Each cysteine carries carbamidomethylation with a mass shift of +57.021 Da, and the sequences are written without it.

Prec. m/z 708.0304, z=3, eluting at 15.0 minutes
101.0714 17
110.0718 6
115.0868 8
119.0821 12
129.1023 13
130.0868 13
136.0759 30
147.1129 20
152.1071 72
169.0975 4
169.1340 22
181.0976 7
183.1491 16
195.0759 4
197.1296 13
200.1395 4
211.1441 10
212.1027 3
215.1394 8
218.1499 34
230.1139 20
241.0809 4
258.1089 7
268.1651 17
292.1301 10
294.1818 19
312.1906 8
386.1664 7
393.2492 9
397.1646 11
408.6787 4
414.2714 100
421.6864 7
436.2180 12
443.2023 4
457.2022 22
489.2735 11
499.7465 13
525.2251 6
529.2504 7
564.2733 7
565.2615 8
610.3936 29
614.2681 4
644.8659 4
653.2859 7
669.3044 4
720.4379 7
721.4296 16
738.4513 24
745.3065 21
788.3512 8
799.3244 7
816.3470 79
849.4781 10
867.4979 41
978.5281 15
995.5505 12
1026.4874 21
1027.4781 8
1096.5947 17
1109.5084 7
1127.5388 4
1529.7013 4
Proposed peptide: YQQHGMAPLTQEQK(+68.03)PVAK - 0.99
Mods: crotonylation on K14
Monoisotopic mass: 2121.0677 Da
Precursor error: +0.8 ppm
Bonds covered: 13 of 17
Protein: Cell division protein FtsZ (ftsZ, P0A9A8)
Residues whose order the peaks leave open: Y1-Q2, Q3-G5, P15-V16
Ions assigned:
101.0714: Imm-Q
110.0718: Imm-H
129.1023: y1-18
130.0868: y1-17
136.0759: Imm-Y
147.1129: y1
169.0975: internal AP
169.1340: internal PV-28
183.1491: internal PL-28
197.1296: internal PV
200.1395: y2-18
211.1441: internal PL
212.1027: internal TQ-18
215.1394: internal LT
218.1499: y2
230.1139: internal TQ
258.1089: internal QE
268.1651: internal PVA
292.1301: b2
294.1818: internal K(+68.03)P
312.1906: internal PLT
386.1664: internal QEQ
393.2492: internal K(+68.03)PV
397.1646: internal HGMA
408.6787: b7^2+
414.2714: y4
457.2022: b8^2+
489.2735: y8-18^2+
564.2733: b10^2+
610.3936: y5
614.2681: b5
644.8659: y11-18^2+
721.4296: y6-17
738.4513: y6
745.3065: b6
788.3512: a7
799.3244: b7-17
816.3470: b7
849.4781: y7-18
867.4979: y7
978.5281: y8-17
995.5505: y8
1026.4874: b9
1096.5947: y9
1109.5084: b10-18
1127.5388: b10

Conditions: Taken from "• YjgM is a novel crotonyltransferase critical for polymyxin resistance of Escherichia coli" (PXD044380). Species: Escherichia coli. The study asks whether lysine crotonylation occurs in Escherichia coli and how the crotonyltransferase YjgM affects polymyxin resistance through crotonylation of PmrA. Crotonylated peptides were enriched from whole-cell protein digests and analysed by LC-MS/MS. Only one wild-type run is deposited here. The sample: material: whole-cell protein; genotype: wild type; extract: crotonyl-lysine peptide enrichment. Proteolytic enzyme: trypsin. Spectra from Q Exactive, fragmentation method HCD.